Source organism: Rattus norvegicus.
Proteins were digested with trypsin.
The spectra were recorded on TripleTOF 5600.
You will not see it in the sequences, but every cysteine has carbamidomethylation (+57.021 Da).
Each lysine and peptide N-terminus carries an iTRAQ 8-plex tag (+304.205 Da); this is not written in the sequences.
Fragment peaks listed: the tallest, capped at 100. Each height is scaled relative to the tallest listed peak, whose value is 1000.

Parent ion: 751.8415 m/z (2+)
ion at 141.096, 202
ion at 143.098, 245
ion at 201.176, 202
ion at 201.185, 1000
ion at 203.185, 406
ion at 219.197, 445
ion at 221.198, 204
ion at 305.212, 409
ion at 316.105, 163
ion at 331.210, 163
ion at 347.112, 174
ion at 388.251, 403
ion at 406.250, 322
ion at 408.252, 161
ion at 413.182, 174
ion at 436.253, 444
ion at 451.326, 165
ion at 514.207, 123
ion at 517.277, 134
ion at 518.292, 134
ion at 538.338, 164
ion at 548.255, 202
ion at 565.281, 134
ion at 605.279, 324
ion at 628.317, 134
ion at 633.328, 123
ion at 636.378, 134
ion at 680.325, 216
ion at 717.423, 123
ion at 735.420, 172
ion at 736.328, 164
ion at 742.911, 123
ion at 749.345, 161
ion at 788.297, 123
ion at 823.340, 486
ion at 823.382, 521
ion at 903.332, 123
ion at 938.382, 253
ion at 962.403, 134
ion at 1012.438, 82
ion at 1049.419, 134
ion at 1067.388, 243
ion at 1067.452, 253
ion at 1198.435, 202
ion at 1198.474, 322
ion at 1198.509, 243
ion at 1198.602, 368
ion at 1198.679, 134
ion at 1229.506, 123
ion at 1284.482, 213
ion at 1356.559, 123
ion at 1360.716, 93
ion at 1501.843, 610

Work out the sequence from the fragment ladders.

With m/z 751.8415 and charge 2+, the precursor has a neutral mass of 1501.668 Da.

Stepping through the y ions from the C-terminus, beginning from water plus a proton (19.018):
y? 331.210: +312.192 = maybe R + R
y? 548.255: +217.045 = possibly C(+57.02) + G
y? 605.279: +57.024 = G
y? 736.328: +131.049 = M
y? 938.382: +202.054 = possibly D + S
From the last y ion to the whole peptide (MH+): 564.29 = possibly E + M, after taking off the terminal +304.21

b ions read from the N-terminal end; the starting point is a proton (1.007):
b1 436.253: +435.246 = M with the terminal +304.21
b3 680.325: +244.072 = possibly D + E, or M(+15.99) + P
b? 1012.438: +332.113 = a stretch of undetermined residues
b? 1229.506: +217.068 = possibly C(+57.02) + G
End of the b ladder to MH+ - H2O: 255.16 = possibly R + V

Given the precursor mass, the b ion at 436.253 and the y ion at 938.382 break bonds that are 129.05 apart: E
Given the precursor mass, the b ion at 680.325 and the y ion at 938.382 break bonds that are 115.02 apart: D
Given the precursor mass, the b ion at 680.325 and the y ion at 736.328 break bonds that are 87.03 apart: S
Given the precursor mass, the b ion at 1012.438 and the y ion at 548.255 break bonds that are 57.01 apart: G
Given the precursor mass, the b ion at 1012.438 and the y ion at 331.210 break bonds that are 160.04 apart: C(+57.02)
Given the precursor mass, the b ion at 1229.506 and the y ion at 331.210 break bonds that are 57.03 apart: G

Putting the steps together: MEDSMGGCG<gap 255.16>. This is not a full sequence.

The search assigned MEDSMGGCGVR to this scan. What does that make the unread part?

Gap 255.16 -> VR (255.170)
Its calculated mass is 1501.663 Da, and the precursor gives 1501.668.

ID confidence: secure
Assignments:
y3 331.210
y5 548.255
y6 605.279
y7 736.328
y8 823.340
y9 938.382
b1 436.253
b3 680.325
b7 1012.438
b9 1229.506
y10-H2O 1049.419
b4-H2O 749.345
a1 408.252
cleaved tag 305.212